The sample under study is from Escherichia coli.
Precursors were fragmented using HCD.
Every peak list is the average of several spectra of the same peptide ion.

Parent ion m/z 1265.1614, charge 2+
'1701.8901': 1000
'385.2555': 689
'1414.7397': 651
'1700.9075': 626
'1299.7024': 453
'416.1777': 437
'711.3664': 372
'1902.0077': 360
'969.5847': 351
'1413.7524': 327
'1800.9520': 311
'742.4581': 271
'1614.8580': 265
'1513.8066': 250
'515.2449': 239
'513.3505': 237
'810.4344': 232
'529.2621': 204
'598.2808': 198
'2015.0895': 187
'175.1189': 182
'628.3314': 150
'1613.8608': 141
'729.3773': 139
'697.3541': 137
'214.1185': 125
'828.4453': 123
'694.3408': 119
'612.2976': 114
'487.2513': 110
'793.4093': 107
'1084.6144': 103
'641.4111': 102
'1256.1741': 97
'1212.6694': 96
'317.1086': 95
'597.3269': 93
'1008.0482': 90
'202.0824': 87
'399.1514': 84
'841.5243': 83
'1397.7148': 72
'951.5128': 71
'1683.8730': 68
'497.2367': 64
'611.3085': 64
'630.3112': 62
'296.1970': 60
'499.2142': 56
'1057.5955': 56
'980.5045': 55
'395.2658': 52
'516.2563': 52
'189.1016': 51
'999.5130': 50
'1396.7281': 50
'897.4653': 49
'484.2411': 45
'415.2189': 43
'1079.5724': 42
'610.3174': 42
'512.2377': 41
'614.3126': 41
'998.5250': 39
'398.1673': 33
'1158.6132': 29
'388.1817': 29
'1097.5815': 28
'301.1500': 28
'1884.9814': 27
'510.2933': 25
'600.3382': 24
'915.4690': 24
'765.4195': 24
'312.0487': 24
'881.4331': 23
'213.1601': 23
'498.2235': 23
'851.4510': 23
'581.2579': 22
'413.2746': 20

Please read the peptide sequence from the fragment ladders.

The neutral mass is 2528.308 Da for the 2+ precursor at m/z 1265.1614.

Starting from water plus a proton (19.018), the y series reads from the C-terminus:
y1 175.1189: +156.1011 = R
y3 385.2555: +210.1366 = perhaps L/I + P (order unknown)
y4 513.3505: +128.0950 = K
y5 641.4111: +128.0606 = Q
y6 742.4581: +101.0470 = T
y7 841.5243: +99.0662 = V
y8 969.5847: +128.0604 = Q
y9 1084.6144: +115.0297 = D
y10 1212.6694: +128.0550 = Q
y11 1299.7024: +87.0330 = S
y12 1414.7397: +115.0373 = a gap consistent with D
y13 1513.8066: +99.0669 = V
y14 1614.8580: +101.0514 = T
y15 1701.8901: +87.0321 = S
y16 1800.9520: +99.0619 = V
y17 1902.0077: +101.0557 = T
y18 2015.0895: +113.0818 = L/I
From the final y ion to the full peptide (MH+): 514.23 = a stretch of undetermined residues

Beginning at a proton (1.007), read the b ions from the N-terminus:
b2 214.1185: +213.1112 = perhaps G + R, or N + V (order unknown)
b3 301.1500: +87.0315 = S
b4 416.1777: +115.0277 = D
b5 515.2449: +99.0672 = V
b6 628.3314: +113.0865 = L/I
b7 729.3773: +101.0459 = T
b8 828.4453: +99.0680 = V
b9 915.4690: +87.0237 = S

Combined: [gap 213.1112]SDVLTVSTV[gap 115.0373]SQDQVTQK[gap 210.1366]R. These steps give only the mass of each gap. L stands for leucine or isoleucine, which have the same mass.

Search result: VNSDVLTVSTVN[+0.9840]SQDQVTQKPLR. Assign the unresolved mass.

213.1112 Da is VN, whose residues add up to 213.111.
115.0373 Da is N[+0.9840], whose residues add up to 115.027.
210.1366 Da is PL, whose residues add up to 210.137.
The whole peptide comes to 2528.308 Da, against 2528.308 measured.

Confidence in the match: confident, 99%
Ions assigned: 1701.8901 is y15; 385.2555 is y3; 1414.7397 is y12; 1299.7024 is y11; 416.1777 is b4; 711.3664 is b7-18; 1902.0077 is y17; 969.5847 is y8; 1800.9520 is y16; 742.4581 is y6; 1614.8580 is y14; 1513.8066 is y13; 515.2449 is b5; 513.3505 is y4; 810.4344 is b8-18; 2015.0895 is y18; 175.1189 is y1; 628.3314 is b6; 729.3773 is b7; 214.1185 is b2; 828.4453 is b8; 487.2513 is a5; 1084.6144 is y9; 641.4111 is y5; 1256.1741 is parent-18^2; 1212.6694 is y10; 317.1086 is NSD internal; 1008.0482 is y18^2; 202.0824 is NS internal; 399.1514 is b4-17; 841.5243 is y7; 1397.7148 is y12-17; 951.5128 is y17^2; 1683.8730 is y15-18; 497.2367 is b5-18; 611.3085 is b6-17; 1057.5955 is y19^2; 516.2563 is b5 M+1; 999.5130 is b10-17; 1396.7281 is y12-18; 897.4653 is b9-18; 415.2189 is SDVL internal; 610.3174 is b6-18; 998.5250 is b10-18; 398.1673 is b4-18; 1158.6132 is y21^2; 388.1817 is a4; 1097.5815 is b11-18; 301.1500 is b3; 1884.9814 is y17-17; 600.3382 is a6; 915.4690 is b9; 213.1601 is VL internal; 498.2235 is b5-17; 851.4510 is y15^2; 413.2746 is VLTV internal